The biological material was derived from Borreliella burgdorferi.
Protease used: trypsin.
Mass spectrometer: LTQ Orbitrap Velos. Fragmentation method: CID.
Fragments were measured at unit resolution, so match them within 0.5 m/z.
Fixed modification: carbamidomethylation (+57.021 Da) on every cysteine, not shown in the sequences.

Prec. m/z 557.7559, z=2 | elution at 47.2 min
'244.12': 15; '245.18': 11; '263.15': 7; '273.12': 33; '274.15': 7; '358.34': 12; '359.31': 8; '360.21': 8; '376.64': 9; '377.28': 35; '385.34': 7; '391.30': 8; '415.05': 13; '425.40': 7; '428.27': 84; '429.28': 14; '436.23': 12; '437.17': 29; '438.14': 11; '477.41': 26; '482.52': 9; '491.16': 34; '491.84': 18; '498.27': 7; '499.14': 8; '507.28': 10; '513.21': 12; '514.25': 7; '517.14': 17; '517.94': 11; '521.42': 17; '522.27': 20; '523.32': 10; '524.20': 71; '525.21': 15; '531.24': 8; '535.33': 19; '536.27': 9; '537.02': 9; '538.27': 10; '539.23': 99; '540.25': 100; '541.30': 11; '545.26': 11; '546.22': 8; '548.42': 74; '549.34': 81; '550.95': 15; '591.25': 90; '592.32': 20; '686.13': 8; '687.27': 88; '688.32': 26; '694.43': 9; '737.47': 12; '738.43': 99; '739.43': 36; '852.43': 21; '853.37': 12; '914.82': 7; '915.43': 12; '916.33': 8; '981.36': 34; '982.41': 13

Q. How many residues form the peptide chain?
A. Residues: 9.

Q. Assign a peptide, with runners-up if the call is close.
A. AKDIYFNED (confidence 0.99)

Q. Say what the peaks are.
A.
y2: 263.15
y3: 377.28
b4: 428.27
b4 iso1: 429.28
y8^2: 522.27
y4: 524.20
y4 iso1: 525.21
p-H2O^2: 548.42
b5: 591.25
b5 iso1: 592.32
y5: 687.27
y5 iso1: 688.32
b6: 738.43
b6 iso1: 739.43
b7: 852.43
b7 iso1: 853.37
y7: 915.43
y7 iso1: 916.33
b8: 981.36
b8 iso1: 982.41

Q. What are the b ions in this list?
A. b4, b5, b6, b7 and b8.

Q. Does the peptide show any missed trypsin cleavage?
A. It contains 1, located after K2.

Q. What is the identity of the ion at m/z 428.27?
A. What appears at m/z 428.27 is b4, namely the first 4 residues (AKDI), charge 1+.

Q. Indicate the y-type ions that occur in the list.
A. y2, y3, y4, y5, y7 and y8.